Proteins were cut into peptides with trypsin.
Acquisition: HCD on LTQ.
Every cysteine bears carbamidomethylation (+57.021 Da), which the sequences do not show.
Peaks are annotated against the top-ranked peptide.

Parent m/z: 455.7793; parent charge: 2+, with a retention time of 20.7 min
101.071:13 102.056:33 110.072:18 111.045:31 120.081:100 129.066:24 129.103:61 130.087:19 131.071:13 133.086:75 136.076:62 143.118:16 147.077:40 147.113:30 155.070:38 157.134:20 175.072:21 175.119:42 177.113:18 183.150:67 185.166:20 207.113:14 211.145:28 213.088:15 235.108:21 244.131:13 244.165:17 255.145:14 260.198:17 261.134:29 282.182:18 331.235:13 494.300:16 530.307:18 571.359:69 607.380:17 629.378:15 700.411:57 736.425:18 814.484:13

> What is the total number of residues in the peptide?
A total of 9 residues.

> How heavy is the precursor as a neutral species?
The calculation (m/z − 1.00728) × 2 returns 909.544 Da.

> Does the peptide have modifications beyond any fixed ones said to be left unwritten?
No, nothing to report.

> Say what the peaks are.
a2 = 183.150 | y7 = 700.411 | y1 = 175.119 | b2 = 211.145 | y5 = 530.307 | b3 = 282.182 | y6 = 629.378

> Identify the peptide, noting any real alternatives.
PIAVAIGNR (98%)

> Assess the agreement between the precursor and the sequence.
Expected m/z 455.7771; deviation +4.9 ppm.